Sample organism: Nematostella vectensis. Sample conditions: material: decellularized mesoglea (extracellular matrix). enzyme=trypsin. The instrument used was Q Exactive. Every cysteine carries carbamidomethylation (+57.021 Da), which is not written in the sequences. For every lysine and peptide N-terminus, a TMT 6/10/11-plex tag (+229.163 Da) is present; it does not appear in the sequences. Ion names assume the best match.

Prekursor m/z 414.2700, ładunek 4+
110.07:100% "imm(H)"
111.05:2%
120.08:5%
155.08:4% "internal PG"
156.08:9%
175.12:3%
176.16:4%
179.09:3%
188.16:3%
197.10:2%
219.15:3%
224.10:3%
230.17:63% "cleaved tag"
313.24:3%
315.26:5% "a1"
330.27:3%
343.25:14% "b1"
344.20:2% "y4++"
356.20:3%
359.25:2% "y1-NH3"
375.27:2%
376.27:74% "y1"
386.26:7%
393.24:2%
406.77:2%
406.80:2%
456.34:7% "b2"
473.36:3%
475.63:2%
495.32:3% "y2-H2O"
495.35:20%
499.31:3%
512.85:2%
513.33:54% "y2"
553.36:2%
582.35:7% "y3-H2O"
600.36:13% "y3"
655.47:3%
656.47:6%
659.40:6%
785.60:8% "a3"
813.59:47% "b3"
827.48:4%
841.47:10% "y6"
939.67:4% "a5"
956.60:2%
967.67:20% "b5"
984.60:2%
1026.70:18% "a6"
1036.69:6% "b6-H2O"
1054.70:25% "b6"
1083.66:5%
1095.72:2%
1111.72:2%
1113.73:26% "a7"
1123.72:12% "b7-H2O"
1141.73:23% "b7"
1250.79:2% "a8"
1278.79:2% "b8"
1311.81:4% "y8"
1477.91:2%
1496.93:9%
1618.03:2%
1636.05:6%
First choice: ILKPGSSHK
P(correct): 0.99
Modified residues: only the fixed ones
Elemental formula: C67[13C]12H135N16[15N]3O18
Mass error: -2.2 ppm
Matched intensity: 80%
Bonds covered: 7 of 8
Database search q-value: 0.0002
Measured neutral mass: 1653.051 Da
Stretches of unproven order: P4-G5